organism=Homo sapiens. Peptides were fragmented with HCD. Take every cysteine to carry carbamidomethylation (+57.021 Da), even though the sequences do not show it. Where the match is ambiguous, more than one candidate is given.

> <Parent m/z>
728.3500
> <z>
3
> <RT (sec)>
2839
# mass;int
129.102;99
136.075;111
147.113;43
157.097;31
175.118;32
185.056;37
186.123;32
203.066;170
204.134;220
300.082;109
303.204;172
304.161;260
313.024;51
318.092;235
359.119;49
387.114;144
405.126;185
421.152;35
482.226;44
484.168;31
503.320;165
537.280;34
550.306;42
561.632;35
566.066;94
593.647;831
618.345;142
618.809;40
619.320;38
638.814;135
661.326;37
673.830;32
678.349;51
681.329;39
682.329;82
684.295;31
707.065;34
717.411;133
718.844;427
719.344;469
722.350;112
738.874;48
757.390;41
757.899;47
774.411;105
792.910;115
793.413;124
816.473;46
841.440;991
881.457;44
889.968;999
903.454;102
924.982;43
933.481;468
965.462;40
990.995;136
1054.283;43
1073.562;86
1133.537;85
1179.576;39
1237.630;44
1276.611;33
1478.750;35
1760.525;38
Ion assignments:
129.102	y1-H2O
147.113	y1
157.097	internal VG
185.056	b2-H2O
186.123	y2-H2O
203.066	b2
204.134	y2
300.082	b3-H2O
303.204	y3
318.092	b3
387.114	b4-H2O
405.126	b4
484.168	b5-H2O
503.320	y5
550.306	y11++
618.345	y6
684.295	b13++
717.411	y7
722.350	prec-H2O+++
757.390	y14++
792.910	y15++
793.413	y15++ isotope
816.473	y8
841.440	y16++
881.457	y17-NH3++
889.968	y17++
924.982	y18-NH3++
933.481	y18++
990.995	y19++
Peptide call: SN[+0.9840]DSPPAEREPGEVVDSLVGK, near certain
PTMs: deamidation on N2 | Chemical formula: C91H147N25O37 | Precursor mass error: -4.9 ppm | Source protein: Spindlin-1 (SPIN1, Q9Y657) | Residues: 196-216